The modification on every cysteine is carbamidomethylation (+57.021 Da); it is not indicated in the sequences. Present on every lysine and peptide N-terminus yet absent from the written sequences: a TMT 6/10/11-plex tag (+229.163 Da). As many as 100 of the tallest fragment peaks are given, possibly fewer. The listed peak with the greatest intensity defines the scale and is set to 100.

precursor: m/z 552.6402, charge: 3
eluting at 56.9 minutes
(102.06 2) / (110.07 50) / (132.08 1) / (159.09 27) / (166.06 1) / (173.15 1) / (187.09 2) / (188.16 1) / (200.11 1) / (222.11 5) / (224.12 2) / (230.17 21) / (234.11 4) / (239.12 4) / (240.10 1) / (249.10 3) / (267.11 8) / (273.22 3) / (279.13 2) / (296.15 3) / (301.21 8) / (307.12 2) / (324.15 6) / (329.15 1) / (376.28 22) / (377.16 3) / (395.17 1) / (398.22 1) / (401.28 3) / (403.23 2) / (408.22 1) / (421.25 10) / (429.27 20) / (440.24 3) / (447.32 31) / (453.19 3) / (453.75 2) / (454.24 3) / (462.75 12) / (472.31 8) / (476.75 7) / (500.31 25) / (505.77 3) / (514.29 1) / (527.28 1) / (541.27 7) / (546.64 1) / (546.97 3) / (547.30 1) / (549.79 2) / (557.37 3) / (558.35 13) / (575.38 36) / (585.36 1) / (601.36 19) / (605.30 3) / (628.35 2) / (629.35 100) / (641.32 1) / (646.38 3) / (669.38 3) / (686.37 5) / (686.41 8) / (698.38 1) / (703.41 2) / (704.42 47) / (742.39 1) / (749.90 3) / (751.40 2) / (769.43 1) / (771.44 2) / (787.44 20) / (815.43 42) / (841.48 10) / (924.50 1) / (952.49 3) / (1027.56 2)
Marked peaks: 376.28 y1 +K | 447.32 y2 +A | 575.38 y3 +Q | 704.42 y4 +E | 841.48 y5 +H | 421.25 y5++ | 1027.56 y6 +W | 514.29 y6++ | 301.21 b1 +A | 429.27 b2 +Q | 500.31 b3 +A | 629.35 b4 +E | 815.43 b5 +W | 952.49 b6 +H | 476.75 b6++ | 541.27 b7++ +E | 605.30 b8++ +Q | 557.37 y3-H2O | 558.35 y3-NH3 | 686.41 y4-H2O | 505.77 y6-NH3++ | 273.22 a1 | 401.28 a2 | 472.31 a3 | 601.36 a4 | 787.44 a5 | 924.50 a6 | 546.64 parent-H2O+++ | 546.97 parent-NH3+++ | 200.11 QA internal | 239.12 HE-CO internal | 249.10 HE-H2O internal | 267.11 HE internal | 296.15 WH-CO internal | 324.15 WH internal | 329.15 QAE internal | 377.16 HEQ-H2O internal | 395.17 HEQ internal | 453.19 EWH internal | 102.06 Imm-E | 110.07 Imm-H | 159.09 Imm-W | 230.17 cleaved tag
Assignment: AQAEWHEQAK
Est. probability: 99%
PTMs: only the fixed ones | Elemental formula: C68[13C]8H116N18[15N]2O21 | Calculated monoisotopic mass: 1654.8833 Da | Explained intensity: 88% | Cleavages seen: 9 of 9 | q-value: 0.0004 | Taxon: Desulfitobacterium hafniense | Measured neutral mass: 1654.899 Da

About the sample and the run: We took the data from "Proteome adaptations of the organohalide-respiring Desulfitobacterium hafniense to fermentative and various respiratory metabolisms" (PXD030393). The sample material stems from Desulfitobacterium hafniense DCB-2. Experimental condition: strain: DCB-2; material: cells; extract: OFF-Gel peptide fraction; fraction: 06. Enzyme: trypsin. Note that the data were acquired on Orbitrap Fusion Lumos with HCD fragmentation.